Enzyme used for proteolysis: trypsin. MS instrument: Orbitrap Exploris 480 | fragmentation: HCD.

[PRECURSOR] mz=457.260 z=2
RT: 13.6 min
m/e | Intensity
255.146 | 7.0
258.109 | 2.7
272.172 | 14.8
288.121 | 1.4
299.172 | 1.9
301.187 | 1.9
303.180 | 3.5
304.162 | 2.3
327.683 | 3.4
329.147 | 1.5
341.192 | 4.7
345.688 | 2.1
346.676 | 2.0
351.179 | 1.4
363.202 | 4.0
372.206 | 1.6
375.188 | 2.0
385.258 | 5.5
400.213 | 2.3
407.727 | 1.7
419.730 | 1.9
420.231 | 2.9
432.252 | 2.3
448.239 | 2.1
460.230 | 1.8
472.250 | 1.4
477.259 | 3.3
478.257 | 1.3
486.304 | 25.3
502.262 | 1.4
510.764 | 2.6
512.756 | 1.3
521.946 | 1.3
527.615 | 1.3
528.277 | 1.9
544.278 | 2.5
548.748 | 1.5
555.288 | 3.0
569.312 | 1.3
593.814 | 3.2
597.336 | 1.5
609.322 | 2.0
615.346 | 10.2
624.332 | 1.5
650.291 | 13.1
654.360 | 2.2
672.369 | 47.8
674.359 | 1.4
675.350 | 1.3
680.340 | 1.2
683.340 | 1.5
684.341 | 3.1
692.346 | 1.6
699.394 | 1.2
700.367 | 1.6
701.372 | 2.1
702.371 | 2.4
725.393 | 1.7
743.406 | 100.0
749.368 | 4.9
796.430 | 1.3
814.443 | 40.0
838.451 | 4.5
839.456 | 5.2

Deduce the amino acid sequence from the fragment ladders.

The precursor, m/z 457.260 with charge state 2+, has neutral mass 912.505 Da.

The y ions, taken from the C-terminus, build up from water plus a proton (19.018):
y2 272.172: +253.154 = a gap, perhaps P + R
y3 385.258: +113.086 = L/I
y4 486.304: +101.046 = T
y5 615.346: +129.042 = E
y6 672.369: +57.023 = G
y7 743.406: +71.037 = A
y8 814.443: +71.037 = A
How far from the last y ion to MH+? 99.07 = V

Partial sequence: VAAGETL<253.154>. Mass does not tell L from I, so L stands for either.

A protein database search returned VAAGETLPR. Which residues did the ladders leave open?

PR weighs 253.154, for the gap of 253.154.
Calculated mass 912.503 Da; observed 912.505 Da.

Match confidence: 99%
Peak identities:
y7: 743.406
y6: 672.369
y8: 814.443
y4: 486.304
y2: 272.172
y5: 615.346
y2-NH3: 255.146
y3: 385.258
y7-H2O^2: 363.202
y6-H2O^2: 327.683
int(AGE): 258.109
y6-H2O: 654.360
b4: 299.172
y7-H2O: 725.393
y8^2: 407.727
y7^2: 372.206
int(AAGE): 329.147
b7-H2O: 624.332
y5-H2O: 597.336
int(GET): 288.121
y8-H2O: 796.430
Probable co-eluting peptide: NKPHVNIGTIGHVDHGK, 4+, precursor 456.49. Ions: y3 341.192, b4 477.259, y5 555.288, y6 692.346, y7 749.368